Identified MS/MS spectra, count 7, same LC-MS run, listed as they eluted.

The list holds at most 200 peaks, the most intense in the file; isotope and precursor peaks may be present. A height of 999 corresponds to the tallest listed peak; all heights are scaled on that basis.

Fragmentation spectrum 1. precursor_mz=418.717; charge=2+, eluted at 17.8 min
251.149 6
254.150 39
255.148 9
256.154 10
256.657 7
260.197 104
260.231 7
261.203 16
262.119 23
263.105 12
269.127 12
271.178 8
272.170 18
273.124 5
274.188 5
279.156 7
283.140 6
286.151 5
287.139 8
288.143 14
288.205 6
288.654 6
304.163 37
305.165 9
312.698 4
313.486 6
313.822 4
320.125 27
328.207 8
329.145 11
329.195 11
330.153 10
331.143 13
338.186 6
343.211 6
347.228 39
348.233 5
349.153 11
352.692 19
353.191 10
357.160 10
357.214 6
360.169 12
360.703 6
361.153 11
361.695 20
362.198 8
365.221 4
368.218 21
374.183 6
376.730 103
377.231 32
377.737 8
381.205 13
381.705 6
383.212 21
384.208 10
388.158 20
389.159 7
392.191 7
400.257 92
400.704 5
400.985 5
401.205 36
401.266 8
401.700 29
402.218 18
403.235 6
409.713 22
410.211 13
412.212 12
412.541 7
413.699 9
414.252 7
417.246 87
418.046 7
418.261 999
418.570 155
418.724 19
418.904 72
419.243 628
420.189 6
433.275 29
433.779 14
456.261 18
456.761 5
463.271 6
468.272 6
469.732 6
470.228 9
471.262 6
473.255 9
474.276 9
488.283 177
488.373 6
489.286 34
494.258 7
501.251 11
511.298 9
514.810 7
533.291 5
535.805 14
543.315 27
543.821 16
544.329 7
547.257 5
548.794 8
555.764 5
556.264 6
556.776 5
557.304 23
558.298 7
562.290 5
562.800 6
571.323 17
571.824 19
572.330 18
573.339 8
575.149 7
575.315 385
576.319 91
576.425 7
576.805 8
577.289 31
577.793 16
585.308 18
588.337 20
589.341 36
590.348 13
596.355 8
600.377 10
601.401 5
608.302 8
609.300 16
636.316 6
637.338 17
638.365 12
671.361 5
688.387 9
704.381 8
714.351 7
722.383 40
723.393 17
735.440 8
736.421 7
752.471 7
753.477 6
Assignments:
- 304.163: y2
- 488.283: y4
- 575.315: y5
- 722.383: y6
- 361.695: y6²⁺
- 262.119: b3
- 349.153: b4
- 286.151: y2-H2O
- 557.304: y5-H2O
- 279.156: y5-H2O²⁺
- 352.692: y6-H2O²⁺
- 381.205: y7-H2O²⁺
- 331.143: b4-H2O
- 409.713: precursor-H2O²⁺
- 401.205: int(SALE)
- 305.165: y2 iso1
- 353.191: y6-H2O²⁺ iso1
- 362.198: y6²⁺ iso1
- 381.705: y7-H2O²⁺ iso1
- 410.211: precursor-H2O²⁺ iso1
- 489.286: y4 iso1
- 576.319: y5 iso1
- 723.393: y6 iso1
Call: GGFSALER, probability 0.90
Cleavages seen: 4 of 7
Neutral mass: 835.419 Da

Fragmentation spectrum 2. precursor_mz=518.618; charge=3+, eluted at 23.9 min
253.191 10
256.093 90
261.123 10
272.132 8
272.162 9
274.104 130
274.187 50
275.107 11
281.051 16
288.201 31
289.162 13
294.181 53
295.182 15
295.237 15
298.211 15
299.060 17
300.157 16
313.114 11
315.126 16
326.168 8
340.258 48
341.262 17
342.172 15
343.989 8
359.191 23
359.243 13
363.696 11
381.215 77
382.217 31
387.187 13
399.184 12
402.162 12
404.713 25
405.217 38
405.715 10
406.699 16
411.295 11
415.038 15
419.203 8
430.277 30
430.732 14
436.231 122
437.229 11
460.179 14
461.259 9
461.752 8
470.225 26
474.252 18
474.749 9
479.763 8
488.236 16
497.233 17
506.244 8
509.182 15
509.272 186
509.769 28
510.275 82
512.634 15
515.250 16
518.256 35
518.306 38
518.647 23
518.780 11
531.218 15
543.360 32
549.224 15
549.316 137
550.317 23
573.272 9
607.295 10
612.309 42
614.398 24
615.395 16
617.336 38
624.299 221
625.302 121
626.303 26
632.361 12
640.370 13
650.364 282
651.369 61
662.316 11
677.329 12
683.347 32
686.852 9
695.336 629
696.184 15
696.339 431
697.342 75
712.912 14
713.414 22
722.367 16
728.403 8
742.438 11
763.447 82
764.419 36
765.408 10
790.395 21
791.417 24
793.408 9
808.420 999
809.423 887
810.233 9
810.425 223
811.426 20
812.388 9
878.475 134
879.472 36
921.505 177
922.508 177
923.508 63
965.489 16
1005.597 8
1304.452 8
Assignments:
- 288.201: y2
- 359.243: y3
- 430.277: y4
- 543.360: y5
- 614.398: y6
- 612.309: b6
- 683.347: b7
- 342.172: b7²⁺
- 812.388: b8
- 406.699: b8²⁺
- 506.244: b10²⁺
Call: RAPSAEAEQALAALR, probability 0.90
Cleavages seen: 8 of 14
Neutral mass: 1552.832 Da
Likely co-fragmented peptide: ILIADGASFK [z=2] - y2 294.181, b3 340.258, y3 381.215, b4 411.295, y5 509.272, y6 624.299, y7 695.336, y8 808.420, y9 921.505

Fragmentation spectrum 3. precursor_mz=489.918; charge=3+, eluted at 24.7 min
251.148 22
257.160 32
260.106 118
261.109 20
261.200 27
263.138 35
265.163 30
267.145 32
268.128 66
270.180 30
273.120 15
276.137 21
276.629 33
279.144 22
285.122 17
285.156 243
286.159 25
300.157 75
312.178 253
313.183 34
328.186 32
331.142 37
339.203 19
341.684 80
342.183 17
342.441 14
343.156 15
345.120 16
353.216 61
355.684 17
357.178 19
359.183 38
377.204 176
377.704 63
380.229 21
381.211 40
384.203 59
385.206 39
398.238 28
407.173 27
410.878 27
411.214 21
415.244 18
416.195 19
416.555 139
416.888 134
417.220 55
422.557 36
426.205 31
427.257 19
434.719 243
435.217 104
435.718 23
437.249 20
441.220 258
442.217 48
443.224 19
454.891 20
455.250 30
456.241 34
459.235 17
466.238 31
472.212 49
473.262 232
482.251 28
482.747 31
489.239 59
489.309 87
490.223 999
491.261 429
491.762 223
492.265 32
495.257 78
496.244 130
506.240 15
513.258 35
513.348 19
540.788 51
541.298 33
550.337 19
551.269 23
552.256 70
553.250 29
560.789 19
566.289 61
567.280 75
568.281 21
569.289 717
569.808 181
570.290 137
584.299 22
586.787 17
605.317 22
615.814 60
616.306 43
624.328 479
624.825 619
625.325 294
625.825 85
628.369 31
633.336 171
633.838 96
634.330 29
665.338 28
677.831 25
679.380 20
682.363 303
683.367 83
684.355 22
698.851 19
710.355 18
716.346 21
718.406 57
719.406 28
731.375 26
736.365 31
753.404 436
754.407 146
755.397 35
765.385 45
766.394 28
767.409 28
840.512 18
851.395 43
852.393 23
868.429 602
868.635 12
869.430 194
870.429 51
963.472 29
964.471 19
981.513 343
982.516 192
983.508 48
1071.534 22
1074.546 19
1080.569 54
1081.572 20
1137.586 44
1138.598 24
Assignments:
- 312.178: y2
- 441.220: y3
- 569.289: y4
- 682.363: y5
- 341.684: y5²⁺
- 753.404: y6
- 377.204: y6²⁺
- 868.429: y7
- 434.719: y7²⁺
- 981.513: y8
- 1080.569: y9
- 540.788: y9²⁺
- 1137.586: y10
- 633.336: y11²⁺
- 422.557: y11³⁺
- 698.851: y12²⁺
- 466.238: y12³⁺
- 331.142: b3
- 551.269: y4-H2O
- 552.256: y4-NH3
- 276.137: y4-H2O²⁺
- 276.629: y4-NH3²⁺
- 665.338: y5-NH3
- 736.365: y6-NH3
- 851.395: y7-NH3
- 426.205: y7-NH3²⁺
- 482.251: y8-H2O²⁺
- 482.747: y8-NH3²⁺
- 560.789: y10-NH3²⁺
- 624.328: y11-H2O²⁺
- 624.825: y11-NH3²⁺
- 260.106: int(MQ)
- 270.180: int(GVL)
- 285.156: int(QGV)
- 300.157: int(LDA)
- 328.186: int(VLD)
- 385.206: int(GVLD)
- 398.238: int(QGVL)
- 416.195: int(MQGV)
- 261.109: int(MQ) iso1
- 286.159: int(QGV) iso1
- 313.183: y2 iso1
- 342.183: y5²⁺ iso1
- 377.704: y6²⁺ iso1
- 435.217: y7²⁺ iso1
- 435.718: y7²⁺ iso2
- 570.290: y4 iso1
- 625.325: y11-NH3²⁺ iso1
- 625.825: y11-NH3²⁺ iso2
- 633.838: y11²⁺ iso1
- 683.367: y5 iso1
- 754.407: y6 iso1
- 852.393: y7-NH3 iso1
- 869.430: y7 iso1
- 870.429: y7 iso2
- 982.516: y8 iso1
- 1081.572: y9 iso1
- 1138.598: y10 iso1
Call: AMQGVLDALQEHR, probability 0.99
Cleavages seen: 11 of 12
Neutral mass: 1466.732 Da

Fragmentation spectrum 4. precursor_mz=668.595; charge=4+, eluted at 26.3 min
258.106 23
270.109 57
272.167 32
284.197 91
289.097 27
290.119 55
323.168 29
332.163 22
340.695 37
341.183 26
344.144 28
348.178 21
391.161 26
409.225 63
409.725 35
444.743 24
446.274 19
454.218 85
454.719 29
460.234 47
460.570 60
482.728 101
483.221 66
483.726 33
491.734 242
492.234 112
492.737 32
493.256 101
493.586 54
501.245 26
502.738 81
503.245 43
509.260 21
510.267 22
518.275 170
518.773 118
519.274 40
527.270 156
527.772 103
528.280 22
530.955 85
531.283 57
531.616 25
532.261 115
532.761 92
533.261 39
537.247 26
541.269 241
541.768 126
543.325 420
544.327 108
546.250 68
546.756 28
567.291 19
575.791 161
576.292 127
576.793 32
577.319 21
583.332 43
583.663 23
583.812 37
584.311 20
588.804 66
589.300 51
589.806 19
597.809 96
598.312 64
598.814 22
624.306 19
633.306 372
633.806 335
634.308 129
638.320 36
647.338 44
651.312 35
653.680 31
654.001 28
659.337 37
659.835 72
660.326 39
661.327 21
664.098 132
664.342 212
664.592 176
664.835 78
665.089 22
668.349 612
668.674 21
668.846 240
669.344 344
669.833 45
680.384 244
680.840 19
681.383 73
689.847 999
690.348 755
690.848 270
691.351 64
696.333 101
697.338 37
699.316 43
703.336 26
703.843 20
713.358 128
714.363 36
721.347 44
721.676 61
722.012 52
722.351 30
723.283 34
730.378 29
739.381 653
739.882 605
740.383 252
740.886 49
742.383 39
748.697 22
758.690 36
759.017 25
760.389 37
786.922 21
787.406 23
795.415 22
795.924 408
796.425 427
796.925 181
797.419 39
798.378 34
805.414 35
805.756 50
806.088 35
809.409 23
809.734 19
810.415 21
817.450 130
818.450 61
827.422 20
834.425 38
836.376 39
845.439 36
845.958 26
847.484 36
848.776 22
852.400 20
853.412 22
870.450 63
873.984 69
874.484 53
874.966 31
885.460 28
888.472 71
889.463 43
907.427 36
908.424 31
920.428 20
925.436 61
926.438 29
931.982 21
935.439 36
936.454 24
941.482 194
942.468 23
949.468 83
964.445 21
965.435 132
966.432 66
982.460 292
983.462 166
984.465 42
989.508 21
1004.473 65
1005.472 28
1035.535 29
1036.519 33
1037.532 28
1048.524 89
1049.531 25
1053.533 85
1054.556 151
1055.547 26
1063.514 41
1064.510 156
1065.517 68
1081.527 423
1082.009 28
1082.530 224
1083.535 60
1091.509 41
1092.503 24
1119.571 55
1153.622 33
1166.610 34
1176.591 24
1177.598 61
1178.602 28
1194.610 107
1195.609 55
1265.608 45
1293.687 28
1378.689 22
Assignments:
- 446.274: y4
- 543.325: y5
- 272.167: y5²⁺
- 680.384: y6
- 340.695: y6²⁺
- 817.450: y7
- 409.225: y7²⁺
- 888.472: y8
- 444.743: y8²⁺
- 518.275: y9²⁺
- 575.791: y10²⁺
- 1265.608: y11
- 633.306: y11²⁺
- 1378.689: y12
- 689.847: y12²⁺
- 460.234: y12³⁺
- 739.381: y13²⁺
- 493.256: y13³⁺
- 795.924: y14²⁺
- 530.955: y14³⁺
- 653.680: y18³⁺
- 258.106: b2
- 713.358: b6
- 925.436: b8
- 982.460: b9
- 491.734: b9²⁺
- 1081.527: b10
- 541.269: b10²⁺
- 1194.610: b11
- 597.809: b11²⁺
- 1293.687: b12
- 647.338: b12²⁺
- 624.306: y11-H2O²⁺
- 680.840: y12-H2O²⁺
- 730.378: y13-H2O²⁺
- 786.922: y14-H2O²⁺
- 787.406: y14-NH3²⁺
- 510.267: b4-NH3
- 567.291: b5-NH3
- 696.333: b6-NH3
- 348.178: b6-H2O²⁺
- 907.427: b8-H2O
- 454.218: b8-H2O²⁺
- 964.445: b9-H2O
- 965.435: b9-NH3
- 482.728: b9-H2O²⁺
- 483.221: b9-NH3²⁺
- 1063.514: b10-H2O
- 1064.510: b10-NH3
- 532.261: b10-H2O²⁺
- 1176.591: b11-H2O
- 588.804: b11-H2O²⁺
- 1053.533: a10
- 1166.610: a11
- 664.098: precursor-H2O⁴⁺
- 664.342: precursor-NH3⁴⁺
- 270.109: int(PDG)
- 344.144: int(IDD)
- 409.725: y7²⁺ iso1
- 454.719: b8-H2O²⁺ iso1
- 460.570: y12³⁺ iso1
- 483.726: b9-NH3²⁺ iso1
- 492.234: b9²⁺ iso1
- 492.737: b9²⁺ iso2
- 493.586: y13³⁺ iso1
- 518.773: y9²⁺ iso1
- 519.274: y9²⁺ iso2
- 532.761: b10-H2O²⁺ iso1
- 533.261: b10-H2O²⁺ iso2
- 541.768: b10²⁺ iso1
- 544.327: y5 iso1
- 576.292: y10²⁺ iso1
- 576.793: y10²⁺ iso2
- 589.300: b11-H2O²⁺ iso1
- 589.806: b11-H2O²⁺ iso2
- 598.312: b11²⁺ iso1
- 598.814: b11²⁺ iso2
- 633.806: y11²⁺ iso1
- 634.308: y11²⁺ iso2
- 664.592: precursor-NH3⁴⁺ iso1
- 681.383: y6 iso1
- 690.348: y12²⁺ iso1
- 690.848: y12²⁺ iso2
- 691.351: y12²⁺ iso3
- 697.338: b6-NH3 iso1
- 714.363: b6 iso1
- 739.882: y13²⁺ iso1
- 740.383: y13²⁺ iso2
- 740.886: y13²⁺ iso3
- 796.425: y14²⁺ iso1
- 796.925: y14²⁺ iso2
- 818.450: y7 iso1
- 908.424: b8-H2O iso1
- 926.438: b8 iso1
- 966.432: b9-NH3 iso1
- 983.462: b9 iso1
- 984.465: b9 iso2
- 1065.517: b10-NH3 iso1
- 1082.530: b10 iso1
- 1083.535: b10 iso2
- 1195.609: b11 iso1
Call: QEIRGEPDGVLVIDDFAHHPTAVR, probability 0.99
Cleavages seen: 15 of 23
Neutral mass: 2670.351 Da

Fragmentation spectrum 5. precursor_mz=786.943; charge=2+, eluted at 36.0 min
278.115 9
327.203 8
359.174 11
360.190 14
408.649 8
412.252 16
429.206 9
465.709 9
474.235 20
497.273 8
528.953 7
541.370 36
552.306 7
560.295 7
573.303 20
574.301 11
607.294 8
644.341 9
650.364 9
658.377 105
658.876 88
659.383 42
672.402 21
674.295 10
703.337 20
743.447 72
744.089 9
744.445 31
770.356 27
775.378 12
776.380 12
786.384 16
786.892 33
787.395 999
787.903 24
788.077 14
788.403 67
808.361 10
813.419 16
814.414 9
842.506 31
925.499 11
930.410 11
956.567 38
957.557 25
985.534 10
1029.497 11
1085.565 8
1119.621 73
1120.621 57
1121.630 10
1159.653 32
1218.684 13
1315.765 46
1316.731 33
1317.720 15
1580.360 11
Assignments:
- 541.370: y5
- 672.402: y6
- 743.447: y7
- 842.506: y8
- 956.567: y9
- 1119.621: y10
- 1218.684: y11
- 1315.765: y12
- 658.377: y12²⁺
- 813.419: b8-NH3
- 278.115: int(YN)
- 360.190: int(PVY)
- 474.235: int(PVYN)
- 573.303: int(PVYNV)
- 644.341: int(PVYNVA)
- 658.876: y12²⁺ iso1
- 659.383: y12²⁺ iso2
- 744.445: y7 iso1
- 1120.621: y10 iso1
- 1121.630: y10 iso2
Call: SGIPVYNVAMPLLAK, probability 0.99
Cleavages seen: 8 of 14
Neutral mass: 1571.871 Da

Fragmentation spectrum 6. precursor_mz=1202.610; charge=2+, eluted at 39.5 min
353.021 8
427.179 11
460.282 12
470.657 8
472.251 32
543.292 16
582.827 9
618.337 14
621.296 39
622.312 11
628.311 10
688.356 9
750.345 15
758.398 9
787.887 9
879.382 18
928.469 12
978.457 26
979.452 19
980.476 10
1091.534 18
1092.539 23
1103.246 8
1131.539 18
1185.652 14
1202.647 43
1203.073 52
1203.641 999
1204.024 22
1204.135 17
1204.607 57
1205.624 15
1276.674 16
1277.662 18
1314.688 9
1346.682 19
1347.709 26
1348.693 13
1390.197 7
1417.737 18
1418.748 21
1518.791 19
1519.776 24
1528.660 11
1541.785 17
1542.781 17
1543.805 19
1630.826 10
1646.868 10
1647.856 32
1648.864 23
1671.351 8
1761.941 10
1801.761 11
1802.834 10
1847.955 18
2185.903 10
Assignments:
- 621.296: y5
- 750.345: y6
- 879.382: y7
- 978.457: y8
- 1091.534: y9
- 1204.607: y10
- 1346.682: y12
- 1417.737: y13
- 1518.791: y14
- 1646.868: y15
- 758.398: b7
- 427.179: b4-H2O
- 979.452: y8 iso1
- 1092.539: y9 iso1
- 1418.748: y13 iso1
Call: ELDSLSIQTAAALIVEEPEYGR, probability 0.90
Cleavages seen: 10 of 21
Neutral mass: 2403.205 Da

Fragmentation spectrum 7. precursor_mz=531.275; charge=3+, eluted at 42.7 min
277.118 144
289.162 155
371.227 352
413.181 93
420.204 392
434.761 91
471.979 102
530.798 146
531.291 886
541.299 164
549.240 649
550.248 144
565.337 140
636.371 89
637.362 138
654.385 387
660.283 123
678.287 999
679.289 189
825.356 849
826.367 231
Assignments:
- 289.162: y2
- 420.204: y3
- 549.240: y4
- 678.287: y5
- 825.356: y6
- 413.181: y6²⁺
- 654.385: b6
- 660.283: y5-H2O
- 565.337: b5-H2O
- 636.371: b6-H2O
- 637.362: b6-NH3
- 277.118: int(FE)
- 550.248: y4 iso1
- 679.289: y5 iso1
- 826.367: y6 iso1
Call: QLLLDALFEEMNR, probability 0.99
Cleavages seen: 6 of 12
Neutral mass: 1590.803 Da

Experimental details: The origin of the sample is Myxococcus xanthus DK 1622. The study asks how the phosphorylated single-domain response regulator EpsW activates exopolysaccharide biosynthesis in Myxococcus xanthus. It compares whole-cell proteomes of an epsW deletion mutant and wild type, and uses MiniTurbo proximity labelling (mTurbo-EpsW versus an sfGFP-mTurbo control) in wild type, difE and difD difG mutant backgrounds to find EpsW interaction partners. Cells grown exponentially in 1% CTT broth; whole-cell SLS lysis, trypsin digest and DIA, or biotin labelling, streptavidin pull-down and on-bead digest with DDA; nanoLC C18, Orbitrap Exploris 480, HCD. Sample details: strain: DK1622 background; material: cells. Proteins were cut into peptides with trypsin. How were the spectra acquired? On Orbitrap Exploris 480, using HCD.